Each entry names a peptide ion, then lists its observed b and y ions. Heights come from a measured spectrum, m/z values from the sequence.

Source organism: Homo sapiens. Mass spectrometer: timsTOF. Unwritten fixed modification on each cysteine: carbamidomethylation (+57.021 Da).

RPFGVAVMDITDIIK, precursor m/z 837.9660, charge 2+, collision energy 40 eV
> 254.161/78 <b2>
> 260.197/48 <y2>
> 373.281/100 <y3>
> 488.308/51 <y4>
> 557.319/49 <b5>
> 589.356/49 <y5>
> 628.357/45 <b6>
> 702.440/54 <y6>
> 727.425/68 <b7>
> 817.467/29 <y7>
> 858.465/52 <b8>
> 948.507/36 <y8>
> 973.492/47 <b9>
> 1086.576/37 <b10>
> 1187.624/43 <b11>
> 1217.681/57 <y11>
> 1302.651/22 <b12>
> 1415.735/61 <b13>
> 1528.819/28 <b14>

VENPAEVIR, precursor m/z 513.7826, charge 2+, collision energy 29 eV
> 229.118/38 <b2>
> 288.203/18 <y2>
> 343.161/28 <b3>
> 387.271/23 <y3>
> 440.214/28 <b4>
> 511.251/25 <b5>
> 516.314/21 <y4>
> 587.351/30 <y5>
> 684.404/58 <y6>
> 739.362/16 <b7>
> 798.447/100 <y7>
> 852.446/14 <b8>
> 927.489/75 <y8>

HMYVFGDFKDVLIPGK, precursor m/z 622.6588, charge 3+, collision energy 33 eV
> 269.107/67 <b2>
> 301.187/47 <y3>
> 414.271/36 <y4>
> 432.170/20 <b3>
> 508.811/34 <y9^2>
> 527.355/25 <y5>
> 531.238/36 <b4>
> 594.835/40 <y11^2>
> 620.776/100 <b10^2>
> 626.424/17 <y6>
> 668.369/25 <y12^2>
> 670.311/58 <b11^2>
> 678.307/33 <b5>
> 717.903/27 <y13^2>
> 726.853/19 <b12^2>
> 735.328/29 <b6>
> 741.451/42 <y7>
> 783.395/29 <b13^2>
> 799.435/60 <y14^2>
> 850.355/32 <b7>
> 869.545/33 <y8>
> 997.424/30 <b8>
> 1016.614/18 <y9>
> 1125.519/48 <b9>
> 1131.641/39 <y10>
> 1335.731/24 <y12>

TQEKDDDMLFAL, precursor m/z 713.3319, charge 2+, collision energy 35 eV
> 230.114/28 <b2>
> 350.207/32 <y3>
> 359.156/19 <b3>
> 463.292/16 <y4>
> 487.251/37 <b4>
> 602.278/39 <b5>
> 709.359/42 <y6>
> 717.305/17 <b6>
> 824.386/25 <y7>
> 832.332/30 <b7>
> 963.372/100 <b8>
> 1067.508/18 <y9>
> 1076.456/36 <b9>
> 1196.550/27 <y10>
> 1223.525/37 <b10>
> 1294.562/16 <b11>

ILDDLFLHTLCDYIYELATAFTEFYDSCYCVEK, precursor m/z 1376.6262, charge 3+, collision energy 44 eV
> 535.254/89 <y4>
> 698.318/72 <y5>
> 945.380/76 <y7>
> 1012.987/61 <b16^2>
> 1060.407/41 <y8>
> 1155.572/39 <b19^2>
> 1191.090/100 <b20^2>
> 1264.625/40 <b21^2>
> 1315.148/44 <b22^2>
> 1370.539/61 <y10>
> 1499.582/65 <y11>
> 1534.736/57 <b25^2>
> 1592.249/42 <b26^2>

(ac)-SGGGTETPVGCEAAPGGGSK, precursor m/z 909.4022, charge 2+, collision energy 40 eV
> 244.093/18 <b3>
> 291.166/31 <y3>
> 301.114/23 <b4>
> 402.162/15 <b5>
> 405.209/26 <y5>
> 502.262/100 <y6>
> 531.205/24 <b6>
> 573.299/32 <y7>
> 632.252/38 <b7>
> 644.336/27 <y8>
> 729.305/10 <b8>
> 773.379/18 <y9>
> 828.373/13 <b9>
> 885.395/12 <b10>
> 933.409/14 <y10>
> 990.431/18 <y11>
> 1045.426/24 <b11>
> 1174.468/12 <b12>
> 1186.552/29 <y13>
> 1245.505/15 <b13>
> 1287.600/32 <y14>
> 1517.690/17 <y16>

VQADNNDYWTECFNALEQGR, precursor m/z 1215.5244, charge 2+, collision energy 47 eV
> 489.242/94 <y4>
> 602.326/42 <y5>
> 757.311/100 <b7>
> 920.374/45 <b8>
> 934.474/29 <y8>
> 1094.505/46 <y9>
> 1223.547/50 <y10>
> 1510.674/29 <y12>